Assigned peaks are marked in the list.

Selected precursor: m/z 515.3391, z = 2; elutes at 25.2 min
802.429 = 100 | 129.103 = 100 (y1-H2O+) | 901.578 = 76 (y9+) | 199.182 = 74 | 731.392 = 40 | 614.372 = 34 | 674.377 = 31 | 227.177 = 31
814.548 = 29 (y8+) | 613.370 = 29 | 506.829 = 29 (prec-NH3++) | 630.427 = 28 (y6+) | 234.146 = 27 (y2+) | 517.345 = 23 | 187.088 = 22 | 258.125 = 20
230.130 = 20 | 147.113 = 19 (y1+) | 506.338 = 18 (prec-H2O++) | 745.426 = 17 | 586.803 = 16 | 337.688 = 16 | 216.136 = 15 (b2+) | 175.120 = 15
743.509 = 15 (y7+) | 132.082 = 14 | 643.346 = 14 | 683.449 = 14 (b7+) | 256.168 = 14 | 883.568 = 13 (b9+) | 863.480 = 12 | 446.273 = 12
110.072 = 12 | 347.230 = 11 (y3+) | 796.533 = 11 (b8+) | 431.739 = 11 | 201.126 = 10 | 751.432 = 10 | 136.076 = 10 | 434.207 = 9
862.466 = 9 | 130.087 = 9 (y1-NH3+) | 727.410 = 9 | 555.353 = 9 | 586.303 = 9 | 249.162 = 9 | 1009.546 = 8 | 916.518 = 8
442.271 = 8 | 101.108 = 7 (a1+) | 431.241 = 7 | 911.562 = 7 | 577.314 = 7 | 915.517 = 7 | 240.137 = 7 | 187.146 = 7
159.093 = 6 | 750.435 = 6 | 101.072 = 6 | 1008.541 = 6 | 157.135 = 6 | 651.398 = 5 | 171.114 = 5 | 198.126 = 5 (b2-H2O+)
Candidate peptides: {"KSAILGLLSK": "99%"}
Chemical formula: C47H88N12O13 | Calculated monoisotopic mass: 1028.6594 Da | Neutral mass: 1028.664 Da | Residues whose order the peaks leave open: L5-L7

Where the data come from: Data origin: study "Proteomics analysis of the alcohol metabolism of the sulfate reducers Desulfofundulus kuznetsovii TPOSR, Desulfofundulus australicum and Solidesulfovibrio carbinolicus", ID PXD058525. Sample details: material: cells; genotype: wild type; treatment: electron donor: ethanol; dose: 20 mM; medium: sulfate basal medium with cobalt and vitamin B12; time: mid-exponential phase. The sample was digested using trypsin. Acquisition: HCD on Orbitrap Exploris 480.